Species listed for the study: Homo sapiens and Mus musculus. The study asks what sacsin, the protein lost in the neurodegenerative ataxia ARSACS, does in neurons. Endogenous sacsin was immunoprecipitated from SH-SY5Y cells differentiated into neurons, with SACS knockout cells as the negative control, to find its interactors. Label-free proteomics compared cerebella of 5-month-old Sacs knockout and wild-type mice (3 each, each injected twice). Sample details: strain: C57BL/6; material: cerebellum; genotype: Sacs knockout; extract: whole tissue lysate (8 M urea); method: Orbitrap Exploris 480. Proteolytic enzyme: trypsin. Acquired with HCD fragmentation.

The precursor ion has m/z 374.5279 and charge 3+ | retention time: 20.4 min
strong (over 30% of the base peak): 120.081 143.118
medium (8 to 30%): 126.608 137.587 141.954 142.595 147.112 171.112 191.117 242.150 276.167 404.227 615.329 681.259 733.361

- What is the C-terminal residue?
  Arginine [R].

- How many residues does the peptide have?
  Its length is 10 residues.

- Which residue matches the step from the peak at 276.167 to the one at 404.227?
  Gap 128.060: glutamine (Q), residue mass 128.059.

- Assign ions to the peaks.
  - y2 +TR, 276.167
- y3 +Q, 404.227
- y6 +QNS, 733.361
- b2 +AV, 171.112
- b3 +A, 242.150
- a2, 143.118
- F immonium, 120.081

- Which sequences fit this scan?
  - AVAFQNSQTR, very high, 99%

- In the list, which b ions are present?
  b2 and b3.

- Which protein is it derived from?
  Cytochrome b-c1 complex subunit 2, mitochondrial (Uqcrc2, Q9DB77, Mus musculus), residues 163 to 172.